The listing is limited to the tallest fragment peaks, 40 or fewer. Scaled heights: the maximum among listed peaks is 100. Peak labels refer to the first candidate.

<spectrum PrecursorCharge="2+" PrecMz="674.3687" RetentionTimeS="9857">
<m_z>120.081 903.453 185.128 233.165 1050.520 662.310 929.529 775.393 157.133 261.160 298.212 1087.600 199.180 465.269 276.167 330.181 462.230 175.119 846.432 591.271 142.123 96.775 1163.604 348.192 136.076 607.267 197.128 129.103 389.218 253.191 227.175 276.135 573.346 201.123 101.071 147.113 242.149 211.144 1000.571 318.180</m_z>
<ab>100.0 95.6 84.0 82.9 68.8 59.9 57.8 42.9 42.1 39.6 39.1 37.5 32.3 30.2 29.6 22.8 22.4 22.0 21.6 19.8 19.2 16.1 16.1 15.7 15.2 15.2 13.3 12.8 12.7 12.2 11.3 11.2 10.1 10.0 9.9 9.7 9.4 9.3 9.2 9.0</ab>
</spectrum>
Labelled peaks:
- imm F, 120.081
- y9+, 903.453
- b2+, 185.128
- internal LF-CO, 233.165
- y10+, 1050.520
- y6+, 662.310
- y7+, 775.393
- a2+, 157.133
- internal LF, 261.160
- b3+, 298.212
- internal LL-CO, 199.180
- y2+, 276.167
- y4+, 462.230
- y1+, 175.119
- y8+, 846.432
- y5+, 591.271
- y11+, 1163.604
- internal LFGA, 389.218
- internal LL, 227.175
- internal FGA, 276.135
- internal GAI, 242.149
- internal LFG, 318.180
Sequence: ALLFGAIAEGETR (confidence 0.99)
Formula: C60H98N16O19 | Calculated mass: 1346.7194 Da | Mass error: +2.5 ppm | Cleavages seen: 10 of 12 | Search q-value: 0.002 | Observed mass: 1346.723 Da

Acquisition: Proteins were proteolysed with trypsin. MS instrument: Q Exactive | fragmentation: HCD.